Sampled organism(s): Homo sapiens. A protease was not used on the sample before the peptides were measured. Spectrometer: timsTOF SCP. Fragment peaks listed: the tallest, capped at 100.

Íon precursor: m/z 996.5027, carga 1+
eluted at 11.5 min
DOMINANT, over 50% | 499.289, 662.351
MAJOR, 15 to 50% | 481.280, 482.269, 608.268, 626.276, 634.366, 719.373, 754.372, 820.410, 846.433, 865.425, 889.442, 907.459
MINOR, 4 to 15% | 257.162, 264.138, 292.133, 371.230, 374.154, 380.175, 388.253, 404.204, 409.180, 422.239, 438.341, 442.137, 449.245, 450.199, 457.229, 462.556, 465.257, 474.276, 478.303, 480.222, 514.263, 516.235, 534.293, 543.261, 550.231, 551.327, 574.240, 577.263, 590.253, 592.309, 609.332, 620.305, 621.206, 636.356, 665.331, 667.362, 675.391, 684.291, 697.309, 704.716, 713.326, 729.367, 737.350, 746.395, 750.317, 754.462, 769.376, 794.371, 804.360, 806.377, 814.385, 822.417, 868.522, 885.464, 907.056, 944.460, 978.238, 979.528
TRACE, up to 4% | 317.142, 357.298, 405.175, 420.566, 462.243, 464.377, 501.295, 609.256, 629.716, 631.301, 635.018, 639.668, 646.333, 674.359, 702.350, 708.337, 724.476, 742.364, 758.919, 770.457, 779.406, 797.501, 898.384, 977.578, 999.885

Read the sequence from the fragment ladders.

The precursor at m/z 996.5027, charge 1+, has a neutral mass of 995.495 Da.

b ladder as read from the N-terminus, with a proton (1.007) as the base:
b? 371.230: +370.223 = a stretch that the mass alone does not identify
b? 499.289: +128.059 = Q
b? 662.351: +163.062 = Y
b? 719.373: +57.022 = G
b? 820.410: +101.037 = T
b? 907.459: +87.049 = S
Difference between MH+ less water and the last b ion: 71.03 = A

These singly charged ions give only part of the sequence: [370.223]QYGTSA.

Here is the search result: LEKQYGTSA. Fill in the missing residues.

LEK weighs 370.222, for the gap of 370.223.
Its calculated mass is 995.492 Da, and the precursor gives 995.495.

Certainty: 99%
Marked peaks:
* 257.162 = KQ internal
* 264.138 = QY-CO internal
* 292.133 = QY internal
* 317.142 = y4-H2O
* 371.230 = b3
* 450.199 = QYGT internal
* 481.280 = b4-H2O
* 482.269 = b4-NH3
* 499.289 = b4
* 608.268 = y6-H2O
* 609.256 = y6-NH3
* 626.276 = y6
* 662.351 = b5
* 702.350 = b6-NH3
* 719.373 = b6
* 737.350 = y7-NH3
* 754.372 = y7
* 820.410 = b7
* 889.442 = b8-H2O
* 907.459 = b8